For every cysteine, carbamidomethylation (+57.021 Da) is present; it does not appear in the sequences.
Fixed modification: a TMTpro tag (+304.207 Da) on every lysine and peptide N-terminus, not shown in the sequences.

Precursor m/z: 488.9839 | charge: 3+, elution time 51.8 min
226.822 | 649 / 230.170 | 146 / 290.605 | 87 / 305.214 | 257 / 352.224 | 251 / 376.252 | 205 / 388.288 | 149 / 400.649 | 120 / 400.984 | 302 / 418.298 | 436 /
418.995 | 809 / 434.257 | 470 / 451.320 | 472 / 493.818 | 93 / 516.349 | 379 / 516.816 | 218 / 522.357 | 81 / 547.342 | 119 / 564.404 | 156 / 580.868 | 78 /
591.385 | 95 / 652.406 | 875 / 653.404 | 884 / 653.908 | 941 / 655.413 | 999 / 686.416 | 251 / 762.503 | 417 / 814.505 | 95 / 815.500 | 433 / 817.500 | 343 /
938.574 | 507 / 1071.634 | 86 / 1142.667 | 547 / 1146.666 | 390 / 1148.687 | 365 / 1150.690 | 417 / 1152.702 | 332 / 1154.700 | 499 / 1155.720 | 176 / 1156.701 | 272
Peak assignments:
451.320 → y1
564.404 → y2
762.503 → y4
516.349 → y6(2+)
434.257 → b1
547.342 → b2
352.224 → b3(2+)
686.416 → b3-NH3
305.214 → whole tag
Putative peptide: ELRPTLK (prob. 98%)
Modifications: only the fixed ones | Calculated mass: 1463.9321 Da | Precursor error: -1.5 ppm | Bond coverage: 5 of 6 | Protein's organism: Bdellovibrio bacteriovorus | Order not shown by the fragments: P4-T5

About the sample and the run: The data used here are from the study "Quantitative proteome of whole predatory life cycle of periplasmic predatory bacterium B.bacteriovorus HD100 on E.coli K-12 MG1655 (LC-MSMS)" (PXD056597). The sample comes from Bdellovibrio bacteriovorus HD100. Digestion of the proteins employed trypsin. Run on Orbitrap Fusion Lumos.